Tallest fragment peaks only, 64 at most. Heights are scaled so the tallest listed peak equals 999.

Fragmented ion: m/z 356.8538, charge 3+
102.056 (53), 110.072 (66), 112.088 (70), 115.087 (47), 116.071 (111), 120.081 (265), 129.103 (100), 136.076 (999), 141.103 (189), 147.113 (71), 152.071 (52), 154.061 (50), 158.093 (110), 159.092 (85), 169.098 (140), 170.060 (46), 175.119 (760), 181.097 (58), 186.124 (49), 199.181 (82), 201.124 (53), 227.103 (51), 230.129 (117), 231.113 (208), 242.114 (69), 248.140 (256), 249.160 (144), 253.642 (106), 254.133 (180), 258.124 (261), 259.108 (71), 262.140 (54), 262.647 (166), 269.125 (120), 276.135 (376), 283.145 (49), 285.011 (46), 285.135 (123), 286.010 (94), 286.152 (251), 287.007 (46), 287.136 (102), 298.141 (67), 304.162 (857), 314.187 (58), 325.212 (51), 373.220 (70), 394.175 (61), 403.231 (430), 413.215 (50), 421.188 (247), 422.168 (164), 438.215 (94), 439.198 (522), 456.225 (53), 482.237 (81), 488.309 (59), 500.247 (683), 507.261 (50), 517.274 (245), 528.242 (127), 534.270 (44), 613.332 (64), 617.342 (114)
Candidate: QFYINVER (0.99)
Calculated monoisotopic mass: 1067.5400 Da | Error: -0.4 ppm | Explained intensity: 65% | Backbone bonds with an ion: 6 of 7 | Neutral mass: 1067.540 Da | Order not shown by the fragments: Q1-F2
Matched peaks:
136.076	imm Y
304.162	y2
175.119	y1
500.247	y4-17
439.198	b3
403.231	y3
276.135	b2
120.081	imm F
258.124	b2-18
248.140	a2
286.152	y2-18
421.188	b3-18
517.274	y4
422.168	b3-17
158.093	y1-17
287.136	y2-17
259.108	b2-17
112.088	imm R-17
613.332	y5-17
102.056	imm E
534.270	b4-18

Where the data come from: The origin of the sample is Homo sapiens. Conditions of this sample: material: bladder tissue; method: LC-MS/MS, Q Exactive HF. Protease: trypsin. The fragments were produced by HCD.